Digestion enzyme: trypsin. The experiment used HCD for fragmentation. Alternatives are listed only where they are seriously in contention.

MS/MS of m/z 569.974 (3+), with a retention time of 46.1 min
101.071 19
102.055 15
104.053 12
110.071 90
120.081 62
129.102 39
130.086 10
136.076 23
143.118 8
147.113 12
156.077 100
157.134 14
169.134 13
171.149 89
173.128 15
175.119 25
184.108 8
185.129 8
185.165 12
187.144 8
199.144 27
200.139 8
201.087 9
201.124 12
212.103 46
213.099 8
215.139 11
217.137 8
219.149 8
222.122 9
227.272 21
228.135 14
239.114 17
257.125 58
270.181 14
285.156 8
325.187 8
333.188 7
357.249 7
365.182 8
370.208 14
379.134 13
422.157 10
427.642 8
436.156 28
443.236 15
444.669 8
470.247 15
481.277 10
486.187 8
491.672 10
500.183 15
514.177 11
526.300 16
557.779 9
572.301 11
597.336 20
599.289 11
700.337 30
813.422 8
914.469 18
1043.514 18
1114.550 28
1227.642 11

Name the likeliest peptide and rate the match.
  PNLGVIAETLTEHGTR 99%

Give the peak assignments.
immonium E 102.055 | immonium H 110.071 | y1 175.119 | a2 184.108 | b2 212.103 | int LGV 270.181 | int NLG 285.156 | b3 325.187 | y3 333.188 | b4-NH3 365.182 | y4 470.247 | b5 481.277 | y10++ 557.779 | y5 599.289 | y6 700.337 | y7 813.422 | y8 914.469 | y9 1043.514 | y10 1114.550 | y11 1227.642

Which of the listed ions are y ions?
y1, y3, y4, y5, y6, y7, y8, y9, y10 and y11.